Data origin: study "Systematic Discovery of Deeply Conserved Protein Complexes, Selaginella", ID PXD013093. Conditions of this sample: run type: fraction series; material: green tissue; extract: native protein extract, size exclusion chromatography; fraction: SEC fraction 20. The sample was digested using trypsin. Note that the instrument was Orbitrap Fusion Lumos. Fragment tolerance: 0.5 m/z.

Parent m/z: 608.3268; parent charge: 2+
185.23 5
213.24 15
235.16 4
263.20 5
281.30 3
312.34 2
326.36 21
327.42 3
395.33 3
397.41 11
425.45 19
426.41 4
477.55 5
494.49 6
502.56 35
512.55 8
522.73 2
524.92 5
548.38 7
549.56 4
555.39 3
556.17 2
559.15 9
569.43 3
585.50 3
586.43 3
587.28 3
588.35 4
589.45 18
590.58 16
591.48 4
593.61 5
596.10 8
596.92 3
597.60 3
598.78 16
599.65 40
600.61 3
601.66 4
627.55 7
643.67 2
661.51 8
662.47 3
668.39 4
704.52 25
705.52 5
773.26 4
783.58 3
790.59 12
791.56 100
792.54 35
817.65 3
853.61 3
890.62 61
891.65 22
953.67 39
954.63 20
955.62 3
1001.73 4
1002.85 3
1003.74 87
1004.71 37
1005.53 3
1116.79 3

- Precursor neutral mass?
  It is 1214.639 Da, since (m/z − 1.00728) × 2 gives that value.

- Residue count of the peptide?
  11 residues.

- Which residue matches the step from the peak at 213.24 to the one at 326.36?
  The two peaks differ by 113.12; this matches leucine or isoleucine (L/I), residue mass 113.08.

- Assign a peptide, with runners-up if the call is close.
  VLLVSDPETDK (confidence 99%)

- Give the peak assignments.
  185.23,a2
213.24,b2
326.36,b3
397.41,a4
425.45,b4
426.41,b4 iso1
494.49,b5-H2O
502.56,y9²⁺
512.55,b5
559.15,y10²⁺
589.45,y5
599.65,p-H2O²⁺
627.55,b6
704.52,y6
705.52,y6 iso1
791.56,y7
792.54,y7 iso1
853.61,b8
890.62,y8
891.65,y8 iso1
1003.74,y9
1004.71,y9 iso1
1116.79,y10

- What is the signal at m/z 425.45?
  The signal at m/z 425.45 is annotated b4: the first 4 residues (VLLV), charge 1+.